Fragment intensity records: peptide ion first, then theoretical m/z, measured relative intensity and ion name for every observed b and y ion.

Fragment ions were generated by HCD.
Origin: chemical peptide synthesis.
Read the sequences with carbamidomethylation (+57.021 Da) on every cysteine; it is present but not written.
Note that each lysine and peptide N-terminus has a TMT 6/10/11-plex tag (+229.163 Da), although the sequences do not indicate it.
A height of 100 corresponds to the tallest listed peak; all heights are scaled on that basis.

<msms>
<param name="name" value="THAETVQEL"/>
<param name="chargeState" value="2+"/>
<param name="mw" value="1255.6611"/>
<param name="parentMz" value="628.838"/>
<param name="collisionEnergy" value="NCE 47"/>
<mz_array>132.102 331.218 334.682 385.206 468.277 539.314 668.357 769.404 868.473</mz_array>
<intensity_array>21 34 54 19 100 39 43 16 2</intensity_array>
<label>"y1" "b1" "b4^2" "b5^2" "b2" "b3" "b4" "b5" "b6"</label>
</msms>

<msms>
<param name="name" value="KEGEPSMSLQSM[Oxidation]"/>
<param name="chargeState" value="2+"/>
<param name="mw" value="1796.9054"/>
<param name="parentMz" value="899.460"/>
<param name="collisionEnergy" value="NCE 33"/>
<mz_array>166.053 253.085 381.144 494.228 543.813 581.260 587.428 609.334 652.850 709.392 716.471 773.421 816.937 896.385 902.535 1086.620 1217.660 1304.692 1417.776 1545.835</mz_array>
<intensity_array>30 53 14 4 29 3 18 40 100 56 16 78 19 5 55 11 11 13 9 3</intensity_array>
<label>"y1" "y2" "y3" "y4" "b6^2" "y5" "b1" "b7^2" "b8^2" "b9^2" "b2" "b10^2" "b11^2" "y8" "b4" "b6" "b7" "b8" "b9" "b10"</label>
</msms>

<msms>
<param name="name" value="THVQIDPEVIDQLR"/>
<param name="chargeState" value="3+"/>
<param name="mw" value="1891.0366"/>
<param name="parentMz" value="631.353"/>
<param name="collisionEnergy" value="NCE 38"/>
<mz_array>175.119 234.642 284.176 288.203 331.218 348.206 404.748 416.262 462.261 468.277 485.272 510.787 531.289 567.345 575.309 644.373 695.404 743.441 808.488 872.484 923.515 969.536 1084.563 1197.647</mz_array>
<intensity_array>14 16 14 4 13 93 6 39 33 100 8 1 15 61 3 26 19 28 4 13 13 64 8 3</intensity_array>
<label>"y1" "b2^2" "b3^2" "y2" "b1" "b4^2" "b5^2" "y3" "b6^2" "b2" "y8^2" "b7^2" "y4" "b3" "b8^2" "y5" "b4" "y6" "b5" "y7" "b6" "y8" "y9" "y10"</label>
</msms>

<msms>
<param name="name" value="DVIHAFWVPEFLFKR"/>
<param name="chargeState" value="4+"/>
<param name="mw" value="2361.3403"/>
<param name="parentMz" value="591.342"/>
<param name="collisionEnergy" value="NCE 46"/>
<mz_array>175.119 345.197 347.708 383.226 444.266 456.761 470.303 532.377 534.824 557.350 583.350 599.335 632.884 679.445 694.409 725.924 765.446 792.529 912.514 939.598 1009.583 1068.640 1165.693</mz_array>
<intensity_array>12 38 61 22 73 4 10 2 2 100 32 1 6 2 6 1 3 1 1 3 5 2 11</intensity_array>
<label>"y1" "b1" "b4^2" "b5^2" "b2" "b6^2" "y5^2" "y2" "y6^2" "b3" "y7^2" "b8^2" "y8^2" "y3" "b4" "y9^2" "b5" "y4" "b6" "y5" "y14^2" "y6" "y7"</label>
</msms>

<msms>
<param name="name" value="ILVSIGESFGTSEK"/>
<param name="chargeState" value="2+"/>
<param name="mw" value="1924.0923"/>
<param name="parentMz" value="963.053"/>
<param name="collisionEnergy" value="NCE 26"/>
<mz_array>343.254 376.276 456.338 505.318 555.407 592.350 642.439 685.854 693.398 750.419 755.523 791.930 812.544 897.488 941.587 984.520 1028.619 1113.562 1170.584 1175.687 1232.709 1283.668 1333.756 1370.700 1420.788 1469.769 1549.831 1582.853</mz_array>
<intensity_array>70 57 60 12 100 14 51 5 11 33 58 4 20 18 50 42 16 20 98 16 9 32 11 93 9 41 17 46</intensity_array>
<label>"b1" "y1" "b2" "y2" "b3" "y3" "b4" "y11^2" "y4" "y5" "b5" "y13^2" "b6" "y6" "b7" "y7" "b8" "y8" "y9" "b9" "b10" "y10" "b11" "y11" "b12" "y12" "b13" "y13"</label>
</msms>

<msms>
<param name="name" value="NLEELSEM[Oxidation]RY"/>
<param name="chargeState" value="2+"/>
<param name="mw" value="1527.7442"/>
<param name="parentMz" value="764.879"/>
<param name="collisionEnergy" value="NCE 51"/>
<mz_array>182.081 338.182 344.213 457.297 586.340 715.382 828.466 915.498</mz_array>
<intensity_array>3 13 100 48 76 59 9 5</intensity_array>
<label>"y1" "y2" "b1" "b2" "b3" "b4" "b5" "b6"</label>
</msms>

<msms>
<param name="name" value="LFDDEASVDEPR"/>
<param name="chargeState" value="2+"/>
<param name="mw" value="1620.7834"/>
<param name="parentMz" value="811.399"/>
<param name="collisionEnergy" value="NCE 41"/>
<mz_array>175.119 272.172 343.254 401.214 490.323 516.241 605.350 615.310 702.342 720.377 773.379 849.419 902.421 920.456 1007.488 1017.448 1132.475 1221.584 1279.544</mz_array>
<intensity_array>31 100 20 18 6 2 15 1 2 23 6 15 9 7 5 6 2 4 2</intensity_array>
<label>"y1" "y2" "b1" "y3" "b2" "y4" "b3" "y5" "y6" "b4" "y7" "b5" "y8" "b6" "b7" "y9" "y10" "b9" "y11"</label>
</msms>

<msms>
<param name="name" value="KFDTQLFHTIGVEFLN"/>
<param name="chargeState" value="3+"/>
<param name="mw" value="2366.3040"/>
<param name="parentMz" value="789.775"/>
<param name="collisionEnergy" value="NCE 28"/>
<mz_array>133.061 246.145 393.213 425.265 522.256 596.361 669.895 738.424 788.948 845.490 874.001 923.535 988.056 1061.590 1118.133</mz_array>
<intensity_array>37 42 16 42 11 11 26 53 42 42 37 79 100 74 21</intensity_array>
<label>"y1" "y2" "y3" "b3^2" "y4" "b6^2" "b7^2" "b8^2" "b9^2" "b10^2" "b11^2" "b12^2" "b13^2" "b14^2" "b15^2"</label>
</msms>

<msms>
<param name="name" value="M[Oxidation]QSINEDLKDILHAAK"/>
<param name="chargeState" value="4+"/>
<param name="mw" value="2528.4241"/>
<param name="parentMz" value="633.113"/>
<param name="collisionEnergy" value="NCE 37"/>
<mz_array>328.208 376.276 377.206 384.750 441.292 447.313 489.653 498.806 505.264 518.350 527.996 592.296 609.024 646.719 655.409 671.368 677.435 695.047 705.380 718.416 718.726 733.977 767.421 768.493 791.490 819.423 824.934 856.011 881.477 913.033 938.018 948.466 996.604 1013.091 1063.493 1077.120</mz_array>
<intensity_array>56 36 3 6 7 70 7 1 4 100 1 10 1 1 42 4 4 2 11 1 2 4 4 9 7 5 47 4 24 7 26 1 2 1 5 1</intensity_array>
<label>"y4^2" "y1" "b1" "y5^2" "y6^2" "y2" "y9^3" "y7^2" "b2" "y3" "y10^3" "b3" "y12^3" "y13^3" "y4" "b13^3" "y8^2" "b14^3" "b4" "y15^3" "b15^3" "y9^2" "b9^2" "y5" "y10^2" "b5" "b10^2" "y11^2" "b11^2" "y12^2" "b12^2" "b6" "y7" "y14^2" "b7" "y15^2"</label>
</msms>

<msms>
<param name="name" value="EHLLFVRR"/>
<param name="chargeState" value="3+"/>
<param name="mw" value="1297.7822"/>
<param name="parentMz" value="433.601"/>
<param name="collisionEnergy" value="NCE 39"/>
<mz_array>175.119 215.648 248.639 289.182 305.182 331.220 345.724 359.213 361.724 402.266 430.288 435.258 470.796 496.272 562.843 577.357 609.356 690.441 722.440 803.525 869.508</mz_array>
<intensity_array>63 2 27 5 12 13 7 46 5 6 5 1 12 100 4 12 18 6 4 2 1</intensity_array>
<label>"y1" "y3^2" "b2^2" "y4^2" "b3^2" "y2" "y5^2" "b1" "b4^2" "y6^2" "y3" "b5^2" "y7^2" "b2" "b7^2" "y4" "b3" "y5" "b4" "y6" "b5"</label>
</msms>

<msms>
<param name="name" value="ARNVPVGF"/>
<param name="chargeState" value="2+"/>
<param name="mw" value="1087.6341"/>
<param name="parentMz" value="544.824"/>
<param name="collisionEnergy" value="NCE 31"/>
<mz_array>166.086 223.108 322.176 335.714 384.240 419.229 433.774 457.308 462.285 518.297 571.351 670.420 788.441 866.541 923.562</mz_array>
<intensity_array>40 55 6 37 100 60 85 8 56 10 15 44 8 35 21</intensity_array>
<label>"y1" "y2" "y3" "b4^2" "b5^2" "y4" "b6^2" "b2" "b7^2" "y5" "b3" "b4" "y7" "b6" "b7"</label>
</msms>

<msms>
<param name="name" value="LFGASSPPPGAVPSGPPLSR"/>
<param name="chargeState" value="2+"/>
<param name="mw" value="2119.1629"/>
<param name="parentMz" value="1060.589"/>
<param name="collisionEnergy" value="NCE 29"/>
<mz_array>175.119 343.254 472.288 490.323 519.291 547.344 569.341 616.343 618.381 626.362 664.870 705.413 713.394 792.445 810.447 889.498 909.515 980.552 1037.574 1134.627 1211.662 1231.679 1310.731 1328.732 1415.764 1502.796 1551.837 1573.833 1630.855 1777.923</mz_array>
<intensity_array>7 30 2 14 5 13 6 5 20 4 15 30 1 69 35 4 6 3 4 12 7 26 21 100 18 15 2 5 13 18</intensity_array>
<label>"y1" "b1" "y4" "b2" "y11^2" "b3" "y5" "y13^2" "b4" "y6" "y14^2" "b5" "y7" "b6" "y8" "b7" "y9" "y10" "y11" "y12" "b11" "y13" "b12" "y14" "y15" "y16" "b15" "y17" "y18" "y19"</label>
</msms>

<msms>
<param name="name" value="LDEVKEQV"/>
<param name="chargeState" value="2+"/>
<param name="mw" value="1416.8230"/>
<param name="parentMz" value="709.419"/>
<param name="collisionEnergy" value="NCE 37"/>
<mz_array>343.254 458.281 522.329 586.850 587.324 650.879 686.392 732.445 831.514 960.556 1043.650 1075.583</mz_array>
<intensity_array>42 100 38 75 72 69 46 43 27 39 3 33</intensity_array>
<label>"b1" "b2" "b5^2" "b6^2" "b3" "b7^2" "b4" "y4" "y5" "y6" "b5" "y7"</label>
</msms>